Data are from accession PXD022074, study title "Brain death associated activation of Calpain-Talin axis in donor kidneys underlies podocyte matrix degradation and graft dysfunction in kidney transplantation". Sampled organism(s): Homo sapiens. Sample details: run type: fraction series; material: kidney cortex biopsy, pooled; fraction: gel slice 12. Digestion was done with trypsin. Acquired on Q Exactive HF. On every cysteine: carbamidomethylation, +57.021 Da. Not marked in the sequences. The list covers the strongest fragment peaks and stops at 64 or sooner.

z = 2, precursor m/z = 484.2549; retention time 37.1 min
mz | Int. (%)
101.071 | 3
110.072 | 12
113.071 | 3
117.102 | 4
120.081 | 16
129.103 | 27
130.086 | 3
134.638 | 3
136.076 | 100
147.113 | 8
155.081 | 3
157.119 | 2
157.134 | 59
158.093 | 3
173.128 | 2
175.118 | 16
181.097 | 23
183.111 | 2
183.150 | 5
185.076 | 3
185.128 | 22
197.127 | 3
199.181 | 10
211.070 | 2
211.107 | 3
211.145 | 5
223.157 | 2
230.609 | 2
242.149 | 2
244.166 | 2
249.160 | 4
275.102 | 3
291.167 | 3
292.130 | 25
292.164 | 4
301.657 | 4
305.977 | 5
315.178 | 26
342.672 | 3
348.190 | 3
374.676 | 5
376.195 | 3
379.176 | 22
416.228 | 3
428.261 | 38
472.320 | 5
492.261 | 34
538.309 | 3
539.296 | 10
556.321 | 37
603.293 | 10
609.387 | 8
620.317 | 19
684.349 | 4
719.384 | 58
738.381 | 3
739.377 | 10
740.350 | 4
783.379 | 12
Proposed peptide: ALYQLGM(ox)R, probability 0.99
PTMs: oxidation on M7 | Theoretical neutral mass: 966.4957 Da | Matched intensity: 68% | Cleavages seen: 5 of 7 | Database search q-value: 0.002 | Protein match: Dipeptidase 1 (DPEP1, P16444) | Neutral mass: 966.495 Da
Annotation: Q immonium at 101.071; Y immonium at 136.076; a2 at 157.134; y1-NH3 at 158.093; y1 at 175.118; b2 at 185.128; QL internal at 242.149; YQ internal at 292.130; y3-CH4SO at 315.178; b3 at 348.190; y3 at 379.176; y4-CH4SO at 428.261; y4 at 492.261; y5-CH4SO at 556.321; y5-NH3 at 603.293; y5 at 620.317; y6-CH4SO at 719.384; y6 at 783.379